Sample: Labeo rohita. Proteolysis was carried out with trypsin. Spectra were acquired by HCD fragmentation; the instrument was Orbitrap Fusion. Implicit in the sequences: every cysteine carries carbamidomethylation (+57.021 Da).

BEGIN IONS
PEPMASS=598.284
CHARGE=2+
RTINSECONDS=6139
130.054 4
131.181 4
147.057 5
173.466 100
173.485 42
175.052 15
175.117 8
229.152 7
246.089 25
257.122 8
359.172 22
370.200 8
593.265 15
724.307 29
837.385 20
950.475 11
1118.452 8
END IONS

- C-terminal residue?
  Arginine, symbol R.

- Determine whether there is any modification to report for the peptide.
  Yes, modified as follows: carbamylation on the N-terminus.

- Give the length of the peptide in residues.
  Number of residues: 10.

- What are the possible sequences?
  (+43.01)-MALLMAEMSR
Confidence: good

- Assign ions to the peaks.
  y_1 (175.117) | y_5 (593.265) | y_6 (724.307) | y_7 (837.385) | y_8 (950.475) | b_1 (175.052) | b_2 (246.089) | b_3 (359.172) | a_1 (147.057)

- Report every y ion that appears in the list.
  y1, y5, y6, y7 and y8.